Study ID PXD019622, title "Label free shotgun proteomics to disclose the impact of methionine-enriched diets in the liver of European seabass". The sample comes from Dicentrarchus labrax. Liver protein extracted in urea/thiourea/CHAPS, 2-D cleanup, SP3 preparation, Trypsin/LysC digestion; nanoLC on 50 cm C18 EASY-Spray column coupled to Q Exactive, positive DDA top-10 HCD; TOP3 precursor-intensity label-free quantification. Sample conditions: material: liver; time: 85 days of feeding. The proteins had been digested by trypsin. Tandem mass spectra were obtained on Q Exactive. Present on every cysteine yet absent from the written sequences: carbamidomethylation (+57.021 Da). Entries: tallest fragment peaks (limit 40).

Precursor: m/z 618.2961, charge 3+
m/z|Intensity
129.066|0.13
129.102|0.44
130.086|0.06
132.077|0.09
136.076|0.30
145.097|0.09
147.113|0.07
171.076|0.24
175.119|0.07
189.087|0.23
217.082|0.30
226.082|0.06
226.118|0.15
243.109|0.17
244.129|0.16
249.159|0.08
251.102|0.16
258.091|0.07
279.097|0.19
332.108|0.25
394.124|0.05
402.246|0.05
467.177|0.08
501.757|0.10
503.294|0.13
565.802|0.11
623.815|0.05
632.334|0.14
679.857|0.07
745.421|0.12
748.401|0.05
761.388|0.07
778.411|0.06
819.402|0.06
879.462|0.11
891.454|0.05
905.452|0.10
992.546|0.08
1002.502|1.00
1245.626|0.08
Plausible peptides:
- TDDYLDKPCIETINR 0.99
Error: -0.4 ppm
Intensity explained: 64%
Fragment assignments:
  175.119 y1
  402.246 y3
  503.294 y4
  632.334 y5
  745.421 y6
  905.452 y7
  1002.502 y8
  501.757 y8^2
  565.802 y9^2
  1245.626 y10
  679.857 y11^2
  761.388 y12^2
  217.082 b2
  332.108 b3
  189.087 a2
  244.129 internal DK
  251.102 internal DY-CO
  258.091 internal PC
  279.097 internal DY
  394.124 internal DDY
  136.076 imm. Y